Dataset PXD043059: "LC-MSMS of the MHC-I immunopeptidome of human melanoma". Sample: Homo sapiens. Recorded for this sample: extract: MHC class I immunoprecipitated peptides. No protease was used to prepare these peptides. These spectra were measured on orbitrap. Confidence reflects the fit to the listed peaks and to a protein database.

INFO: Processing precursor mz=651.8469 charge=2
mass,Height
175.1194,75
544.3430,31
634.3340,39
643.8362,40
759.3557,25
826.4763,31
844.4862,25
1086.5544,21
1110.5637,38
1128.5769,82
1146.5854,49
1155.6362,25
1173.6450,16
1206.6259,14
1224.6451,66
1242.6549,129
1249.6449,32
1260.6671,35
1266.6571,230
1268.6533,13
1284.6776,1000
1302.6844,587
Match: ESIEGKDGRRR
Confidence in the match: probable, 90%
PTMs: none | Elemental formula: C51H91N21O19 | Explained intensity: 36% | Backbone bonds with an ion: 4 of 10 | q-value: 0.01 | Source protein: Lysine-specific demethylase 3B (KDM3B, Q7LBC6) | Organism: Homo sapiens | Residues whose order the peaks leave open: S2-E4, G5-D7, G8-R10
Annotation: y1 (175.1194), y4 (544.3430), y7 (844.4862), y10 (1173.6450), b7 (759.3557), b10 (1128.5769), y7-H2O (826.4763), y10-H2O (1155.6362), b10-H2O (1110.5637), p (1302.6844)